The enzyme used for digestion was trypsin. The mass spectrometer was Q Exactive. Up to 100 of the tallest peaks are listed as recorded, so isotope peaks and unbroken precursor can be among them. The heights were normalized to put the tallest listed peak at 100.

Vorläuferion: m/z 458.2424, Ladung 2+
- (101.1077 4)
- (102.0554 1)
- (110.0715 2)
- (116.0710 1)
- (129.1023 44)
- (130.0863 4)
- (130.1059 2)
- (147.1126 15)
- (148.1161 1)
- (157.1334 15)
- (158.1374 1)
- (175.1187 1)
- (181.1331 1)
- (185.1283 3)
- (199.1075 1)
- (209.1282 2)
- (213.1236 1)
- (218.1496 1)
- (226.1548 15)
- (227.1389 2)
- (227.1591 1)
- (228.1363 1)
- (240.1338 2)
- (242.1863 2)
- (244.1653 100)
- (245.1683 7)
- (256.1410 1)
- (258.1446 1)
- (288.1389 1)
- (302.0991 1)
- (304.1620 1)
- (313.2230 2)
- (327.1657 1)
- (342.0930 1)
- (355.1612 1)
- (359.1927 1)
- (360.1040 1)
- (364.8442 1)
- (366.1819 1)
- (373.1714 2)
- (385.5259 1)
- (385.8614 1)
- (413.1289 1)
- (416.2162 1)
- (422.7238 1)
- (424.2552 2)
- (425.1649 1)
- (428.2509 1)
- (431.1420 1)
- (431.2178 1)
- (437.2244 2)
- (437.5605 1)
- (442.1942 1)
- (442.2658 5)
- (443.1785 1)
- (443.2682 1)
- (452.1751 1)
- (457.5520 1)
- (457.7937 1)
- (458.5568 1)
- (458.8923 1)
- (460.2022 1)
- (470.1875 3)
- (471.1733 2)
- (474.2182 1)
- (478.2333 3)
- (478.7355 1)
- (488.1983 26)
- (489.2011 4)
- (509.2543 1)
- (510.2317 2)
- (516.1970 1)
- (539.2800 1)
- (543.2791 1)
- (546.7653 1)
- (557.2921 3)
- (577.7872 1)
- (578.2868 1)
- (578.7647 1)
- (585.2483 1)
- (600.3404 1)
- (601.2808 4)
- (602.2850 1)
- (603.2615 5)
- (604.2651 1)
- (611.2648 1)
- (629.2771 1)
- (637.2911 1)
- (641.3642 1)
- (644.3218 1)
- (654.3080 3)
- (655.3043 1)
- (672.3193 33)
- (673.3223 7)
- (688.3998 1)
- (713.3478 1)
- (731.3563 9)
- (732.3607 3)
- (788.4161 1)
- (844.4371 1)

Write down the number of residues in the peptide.
Residue count: 8.

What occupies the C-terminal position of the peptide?
Lysine (K).

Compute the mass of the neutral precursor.
914.470 Da, i.e. (m/z − 1.00728) × 2.

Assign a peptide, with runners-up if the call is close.
ALKEDDPK
Est. probability: 99%

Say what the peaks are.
[(244.1653, "y2"), (129.1023, "y1-H2O"), (672.3193, "b6"), (488.1983, "internal KEDD"), (147.1126, "y1"), (226.1548, "y2-H2O"), (157.1334, "a2"), (731.3563, "y6"), (673.3223, "b6 iso1"), (245.1683, "y2 iso1"), (442.2658, "b4"), (603.2615, "y5"), (101.1077, "immonium K"), (130.0863, "y1-NH3"), (489.2011, "internal KEDD iso1"), (557.2921, "b5"), (185.1283, "b2"), (654.3080, "b6-H2O"), (732.3607, "y6 iso1"), (424.2552, "b4-H2O"), (242.1863, "internal LK"), (313.2230, "b3"), (240.1338, "internal KE-H2O"), (373.1714, "internal KED"), (130.1059, "y1-H2O iso1"), (227.1389, "y2-NH3"), (366.1819, "y6++"), (360.1040, "internal EDD"), (474.2182, "y4"), (258.1446, "internal KE"), (227.1591, "y2-H2O iso1"), (422.7238, "y7++"), (342.0930, "internal EDD-H2O"), (604.2651, "y5 iso1"), (355.1612, "internal KED-H2O"), (359.1927, "y3"), (713.3478, "y6-H2O"), (585.2483, "y5-H2O"), (158.1374, "a2 iso1"), (443.2682, "b4 iso1"), (539.2800, "b5-H2O"), (644.3218, "a6"), (148.1161, "y1 iso1"), (213.1236, "b4-NH3++"), (102.0554, "immonium E"), (844.4371, "y7")]

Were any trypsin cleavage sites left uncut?
missed=1; after K3.

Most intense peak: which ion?
The signal at m/z 244.1653 corresponds to y2, namely the last 2 residues (PK), charge 1+.